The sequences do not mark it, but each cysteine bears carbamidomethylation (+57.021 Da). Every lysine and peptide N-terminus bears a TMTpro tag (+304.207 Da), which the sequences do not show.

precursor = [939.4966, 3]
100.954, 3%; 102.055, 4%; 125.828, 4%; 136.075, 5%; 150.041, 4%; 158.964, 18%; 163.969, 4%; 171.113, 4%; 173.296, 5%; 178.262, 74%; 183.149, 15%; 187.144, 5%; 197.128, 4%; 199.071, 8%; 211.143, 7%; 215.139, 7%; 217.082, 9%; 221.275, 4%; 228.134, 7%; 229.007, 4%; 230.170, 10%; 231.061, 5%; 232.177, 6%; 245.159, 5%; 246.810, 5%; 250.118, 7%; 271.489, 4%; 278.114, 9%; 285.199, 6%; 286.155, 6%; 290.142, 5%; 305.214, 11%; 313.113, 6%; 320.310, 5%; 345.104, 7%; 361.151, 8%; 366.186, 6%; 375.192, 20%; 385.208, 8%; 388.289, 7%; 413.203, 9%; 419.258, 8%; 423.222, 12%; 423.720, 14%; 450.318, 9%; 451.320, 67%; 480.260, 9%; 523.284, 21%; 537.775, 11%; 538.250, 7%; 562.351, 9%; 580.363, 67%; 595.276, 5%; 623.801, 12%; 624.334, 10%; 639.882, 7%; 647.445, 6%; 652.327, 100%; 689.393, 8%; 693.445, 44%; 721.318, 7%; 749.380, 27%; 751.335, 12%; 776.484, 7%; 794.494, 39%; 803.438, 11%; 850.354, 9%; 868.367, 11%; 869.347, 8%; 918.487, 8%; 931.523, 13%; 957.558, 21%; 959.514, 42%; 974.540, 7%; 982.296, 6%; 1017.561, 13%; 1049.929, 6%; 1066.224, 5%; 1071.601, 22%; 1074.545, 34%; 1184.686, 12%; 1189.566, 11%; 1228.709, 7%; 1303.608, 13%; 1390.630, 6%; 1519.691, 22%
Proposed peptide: W[Dioxidation]EPPLDDGGSEIINYTLEK
Certainty: 0.90
Lower-ranked matches: none
Modified residues: dioxidation on W1
Formula: C114[13C]14H196N24[15N]4O42
Precursor error: +9.5 ppm
Cleavages seen: 15 of 18
Residues the ladder does not order: P4-L5, S10-E11
Explained peaks: [(102.055, "imm E"), (136.075, "imm Y"), (183.149, "PL-CO internal"), (187.144, "TL-CO internal"), (197.128, "TL-H2O internal"), (199.071, "SE-H2O internal"), (211.143, "PL internal"), (215.139, "TL internal"), (217.082, "SE internal"), (228.134, "IN internal"), (231.061, "DD internal"), (250.118, "NY-CO internal"), (278.114, "NY internal"), (305.214, "tag ion"), (345.104, "DDGG internal"), (423.222, "PPLD internal"), (451.320, "y1"), (523.284, "b1"), (538.250, "PPLDD internal"), (562.351, "y2-H2O"), (580.363, "y2"), (595.276, "PPLDDG internal"), (624.334, "a2"), (652.327, "b2"), (693.445, "y3"), (749.380, "b3"), (776.484, "y4-H2O"), (794.494, "y4"), (931.523, "a5"), (957.558, "y5"), (959.514, "b5"), (1071.601, "y6"), (1074.545, "b6"), (1184.686, "y7"), (1189.566, "b7"), (1303.608, "b9"), (1519.691, "b11")]

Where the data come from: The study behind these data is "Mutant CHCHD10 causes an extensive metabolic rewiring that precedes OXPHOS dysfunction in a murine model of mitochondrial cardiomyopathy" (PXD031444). The sample was taken from Mus musculus. Heart tissue was minced, homogenized and lysed in 9 M urea, 50 mM Tris pH 8 with phosphatase and protease inhibitors. LC-MS/MS was run on an Orbitrap Fusion Lumos. Sample details: material: heart. The proteins had been digested by trypsin. MS/MS on Orbitrap Fusion Lumos, fragmentation by HCD.